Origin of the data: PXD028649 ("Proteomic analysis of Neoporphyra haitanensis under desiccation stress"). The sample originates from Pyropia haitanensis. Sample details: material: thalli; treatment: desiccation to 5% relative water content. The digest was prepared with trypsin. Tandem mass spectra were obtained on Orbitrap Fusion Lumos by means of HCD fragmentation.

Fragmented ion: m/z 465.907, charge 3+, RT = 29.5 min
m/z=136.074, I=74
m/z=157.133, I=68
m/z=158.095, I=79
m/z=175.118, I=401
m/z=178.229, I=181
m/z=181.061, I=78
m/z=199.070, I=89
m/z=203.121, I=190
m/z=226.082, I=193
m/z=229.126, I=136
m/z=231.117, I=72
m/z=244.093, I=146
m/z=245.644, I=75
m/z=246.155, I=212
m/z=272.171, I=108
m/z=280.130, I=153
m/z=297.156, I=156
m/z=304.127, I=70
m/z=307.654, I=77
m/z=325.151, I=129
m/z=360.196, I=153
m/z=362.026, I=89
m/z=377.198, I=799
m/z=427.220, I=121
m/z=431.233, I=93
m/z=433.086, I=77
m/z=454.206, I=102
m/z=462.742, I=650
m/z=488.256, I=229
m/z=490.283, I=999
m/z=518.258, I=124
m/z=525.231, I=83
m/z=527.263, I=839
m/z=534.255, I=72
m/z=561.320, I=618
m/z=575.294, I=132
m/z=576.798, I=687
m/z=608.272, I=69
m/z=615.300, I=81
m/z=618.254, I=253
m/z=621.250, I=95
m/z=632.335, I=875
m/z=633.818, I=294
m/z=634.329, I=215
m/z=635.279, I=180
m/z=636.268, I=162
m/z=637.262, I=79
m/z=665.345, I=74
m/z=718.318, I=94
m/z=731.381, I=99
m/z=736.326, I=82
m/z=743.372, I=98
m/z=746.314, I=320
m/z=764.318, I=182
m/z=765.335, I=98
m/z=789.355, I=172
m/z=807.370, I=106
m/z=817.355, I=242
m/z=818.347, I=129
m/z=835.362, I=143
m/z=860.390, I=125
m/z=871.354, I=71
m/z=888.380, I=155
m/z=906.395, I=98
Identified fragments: 136.074 immonium Y; 158.095 y1-NH3; 175.118 y1; 203.121 a2; 229.126 y2-NH3; 231.117 b2; 246.155 y2; 307.654 y8-H2O²⁺; 360.196 y4; 431.233 y5; 488.256 y6; 575.294 y7; 665.345 b6; 731.381 y9
Interpretation: MVASYLVGSGAGGAR
P(correct): 0.99
Share of listed intensity explained: 15%
Cleavages seen: 8 of 14
Protein: Uncharacterized protein (I4F81_007035, A0ACC3C3F5)
Measured neutral mass: 1394.699 Da